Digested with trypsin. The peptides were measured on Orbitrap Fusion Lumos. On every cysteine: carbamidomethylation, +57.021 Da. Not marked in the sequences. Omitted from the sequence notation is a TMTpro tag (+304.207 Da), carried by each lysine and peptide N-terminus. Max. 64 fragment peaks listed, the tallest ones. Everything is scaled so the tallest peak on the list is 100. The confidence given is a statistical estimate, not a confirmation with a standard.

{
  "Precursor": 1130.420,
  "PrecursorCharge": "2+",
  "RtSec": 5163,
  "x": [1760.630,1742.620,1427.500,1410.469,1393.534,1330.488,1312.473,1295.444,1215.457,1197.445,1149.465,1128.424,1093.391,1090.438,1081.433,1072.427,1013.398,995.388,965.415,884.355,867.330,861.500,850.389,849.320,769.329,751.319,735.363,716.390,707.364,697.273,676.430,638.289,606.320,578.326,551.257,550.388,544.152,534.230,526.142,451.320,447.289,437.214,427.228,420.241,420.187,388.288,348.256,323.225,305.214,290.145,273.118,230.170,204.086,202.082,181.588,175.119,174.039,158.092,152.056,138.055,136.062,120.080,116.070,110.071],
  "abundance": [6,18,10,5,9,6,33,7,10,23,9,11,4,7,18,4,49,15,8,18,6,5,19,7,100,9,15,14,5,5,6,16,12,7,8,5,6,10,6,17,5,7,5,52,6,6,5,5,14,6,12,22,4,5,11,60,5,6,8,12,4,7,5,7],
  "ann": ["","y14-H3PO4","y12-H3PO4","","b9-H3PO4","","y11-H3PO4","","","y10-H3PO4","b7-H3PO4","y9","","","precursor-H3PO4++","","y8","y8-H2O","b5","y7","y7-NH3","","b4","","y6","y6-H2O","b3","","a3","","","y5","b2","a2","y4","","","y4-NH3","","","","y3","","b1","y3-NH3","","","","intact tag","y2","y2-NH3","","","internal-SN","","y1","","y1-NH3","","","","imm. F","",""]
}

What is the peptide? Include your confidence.
#1 DWEDDS[+79.9663]DEDMSNFDR, 0.99

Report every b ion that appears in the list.
b1, b2, b3, b4 and b5.